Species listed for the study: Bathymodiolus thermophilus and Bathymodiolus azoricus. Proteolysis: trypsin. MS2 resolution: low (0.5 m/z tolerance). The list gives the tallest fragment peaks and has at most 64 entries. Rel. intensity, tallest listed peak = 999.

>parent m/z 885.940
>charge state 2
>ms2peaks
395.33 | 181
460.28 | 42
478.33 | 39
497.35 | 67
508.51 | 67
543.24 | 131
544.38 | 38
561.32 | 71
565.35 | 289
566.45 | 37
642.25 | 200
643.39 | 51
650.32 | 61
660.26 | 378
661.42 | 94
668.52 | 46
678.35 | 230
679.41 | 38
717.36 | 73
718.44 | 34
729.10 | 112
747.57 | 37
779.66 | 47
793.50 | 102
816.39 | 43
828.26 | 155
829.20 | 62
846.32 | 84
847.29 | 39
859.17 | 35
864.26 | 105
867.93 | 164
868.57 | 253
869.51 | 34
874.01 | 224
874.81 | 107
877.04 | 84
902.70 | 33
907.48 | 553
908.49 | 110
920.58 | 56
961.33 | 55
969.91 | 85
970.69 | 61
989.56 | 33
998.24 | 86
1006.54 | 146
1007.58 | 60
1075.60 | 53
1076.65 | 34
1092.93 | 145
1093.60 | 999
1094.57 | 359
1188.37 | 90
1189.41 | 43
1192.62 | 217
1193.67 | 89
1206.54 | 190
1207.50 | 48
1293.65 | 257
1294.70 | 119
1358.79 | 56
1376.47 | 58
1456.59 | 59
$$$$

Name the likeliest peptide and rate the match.
EGGAYTVSVNDLGLGYR
Match confidence: 0.99

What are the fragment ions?
1093.60 y10 | 907.48 y8 | 660.26 b7-H2O or y6-H2O | 1094.57 y10 isotope | 565.35 y5 | 1293.65 y12 | 678.35 b7 or y6 | 1192.62 y11 | 1206.54 b12 | 395.33 y3 | 1006.54 y9 | 1294.70 y12 isotope | 729.10 y13(2+) | 908.49 y8 isotope | 793.50 y7 | 1193.67 y11 isotope | 846.32 b9-H2O | 877.04 precursor-H2O(2+) | 561.32 b6-H2O | 650.32 a7 | 1007.58 y9 isotope | 1358.79 b14-H2O | 1207.50 b12 isotope | 460.28 b5-H2O | 847.29 b9-H2O isotope | 478.33 b5 | 566.45 y5 isotope | 989.56 y9-NH3

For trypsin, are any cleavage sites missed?
No missed cleavages.

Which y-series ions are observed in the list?
y3, y5, y7, y8, y9, y10, y11, y12 and y13.

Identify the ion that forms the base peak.
The peak at m/z 1093.60 is y10: the last 10 residues (SVNDLGLGYR), charge 1+.